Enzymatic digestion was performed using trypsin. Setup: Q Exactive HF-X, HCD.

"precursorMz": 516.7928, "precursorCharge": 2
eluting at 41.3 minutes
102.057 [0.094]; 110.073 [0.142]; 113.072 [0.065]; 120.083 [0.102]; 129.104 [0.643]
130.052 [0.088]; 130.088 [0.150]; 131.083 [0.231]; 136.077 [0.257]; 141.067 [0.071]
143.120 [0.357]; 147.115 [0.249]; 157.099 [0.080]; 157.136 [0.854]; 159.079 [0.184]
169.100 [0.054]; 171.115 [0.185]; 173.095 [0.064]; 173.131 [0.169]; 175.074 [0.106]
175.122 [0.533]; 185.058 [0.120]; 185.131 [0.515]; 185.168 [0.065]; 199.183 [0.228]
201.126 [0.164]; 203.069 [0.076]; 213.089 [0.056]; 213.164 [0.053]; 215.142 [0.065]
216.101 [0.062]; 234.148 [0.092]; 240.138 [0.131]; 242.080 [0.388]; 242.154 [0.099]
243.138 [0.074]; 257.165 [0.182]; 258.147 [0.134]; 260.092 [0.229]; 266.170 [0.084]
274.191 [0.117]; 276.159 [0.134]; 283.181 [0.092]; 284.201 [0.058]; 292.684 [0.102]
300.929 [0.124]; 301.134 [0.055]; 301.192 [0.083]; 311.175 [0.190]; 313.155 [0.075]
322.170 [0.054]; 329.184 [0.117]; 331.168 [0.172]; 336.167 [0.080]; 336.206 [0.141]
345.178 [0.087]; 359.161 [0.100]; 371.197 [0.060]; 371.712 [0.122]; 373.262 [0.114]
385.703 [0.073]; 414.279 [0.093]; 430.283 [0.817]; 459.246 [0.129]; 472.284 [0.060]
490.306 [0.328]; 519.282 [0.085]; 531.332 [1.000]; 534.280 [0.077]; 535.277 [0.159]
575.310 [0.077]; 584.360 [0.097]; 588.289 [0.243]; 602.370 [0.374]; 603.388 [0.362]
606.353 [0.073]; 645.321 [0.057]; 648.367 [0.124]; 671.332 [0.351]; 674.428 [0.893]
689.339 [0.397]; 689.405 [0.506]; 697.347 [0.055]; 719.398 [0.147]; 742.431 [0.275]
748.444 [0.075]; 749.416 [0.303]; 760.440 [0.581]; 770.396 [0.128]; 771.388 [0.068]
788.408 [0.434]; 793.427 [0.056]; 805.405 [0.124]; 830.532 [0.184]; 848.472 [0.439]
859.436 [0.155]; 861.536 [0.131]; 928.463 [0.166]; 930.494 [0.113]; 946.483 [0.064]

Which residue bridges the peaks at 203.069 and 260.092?
The two peaks differ by 57.023; this matches glycine (G), residue mass 57.021.

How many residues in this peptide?
It contains 10 residues.

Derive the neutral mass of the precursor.
1031.571 Da, the result of (m/z minus 1.00728) times 2.

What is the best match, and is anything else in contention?
DSGVAITTIR
Confidence in the match: near certain

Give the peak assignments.
175.07,a2
175.12,y1
185.06,b2-H2O
203.07,b2
242.08,b3-H2O
260.09,b3
331.17,a4
359.16,b4
490.31,y4
603.39,y5
674.43,y6
Likely also present: AIVTLTAESK [z=2] - y1 147.12, b2 185.13, y2 234.15, b3 284.20, y5 535.28, y6 648.37, y7 749.42